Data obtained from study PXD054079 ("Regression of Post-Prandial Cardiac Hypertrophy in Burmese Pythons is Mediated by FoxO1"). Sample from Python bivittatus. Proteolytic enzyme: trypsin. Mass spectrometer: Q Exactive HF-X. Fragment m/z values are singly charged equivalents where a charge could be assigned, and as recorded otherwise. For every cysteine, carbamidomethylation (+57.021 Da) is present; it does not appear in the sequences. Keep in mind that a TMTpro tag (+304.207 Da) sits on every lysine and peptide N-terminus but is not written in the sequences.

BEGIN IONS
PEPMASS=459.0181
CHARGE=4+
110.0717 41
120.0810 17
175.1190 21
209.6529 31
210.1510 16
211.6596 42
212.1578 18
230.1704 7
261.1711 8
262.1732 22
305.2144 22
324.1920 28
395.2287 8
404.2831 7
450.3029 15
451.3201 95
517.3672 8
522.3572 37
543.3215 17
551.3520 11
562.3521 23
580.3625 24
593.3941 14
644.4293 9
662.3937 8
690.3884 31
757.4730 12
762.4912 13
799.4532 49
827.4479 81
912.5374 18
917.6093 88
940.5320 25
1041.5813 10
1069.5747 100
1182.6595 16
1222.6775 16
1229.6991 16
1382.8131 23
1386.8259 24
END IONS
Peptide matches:
- THFHLELAEK (prob. 99%)
PTMs: only the fixed ones
Chemical formula: C72[13C]14H135N17[15N]4O22
Monoisotopic mass: 1832.0442 Da
Bonds covered: 8 of 9
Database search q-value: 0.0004
Taxon: Python bivittatus
Fragment annotation: 110.0717 [imm H]; 120.0810 [imm F]; 305.2144 [tag ion]; 451.3201 [y(1)]; 543.3215 [b(2)]; 562.3521 [y(2)-H2O]; 580.3625 [y(2)]; 662.3937 [a(3)]; 690.3884 [b(3)]; 799.4532 [a(4)]; 827.4479 [b(4)]; 912.5374 [a(5)]; 940.5320 [b(5)]; 1041.5813 [a(6)]; 1069.5747 [b(6)]; 1182.6595 [b(7)]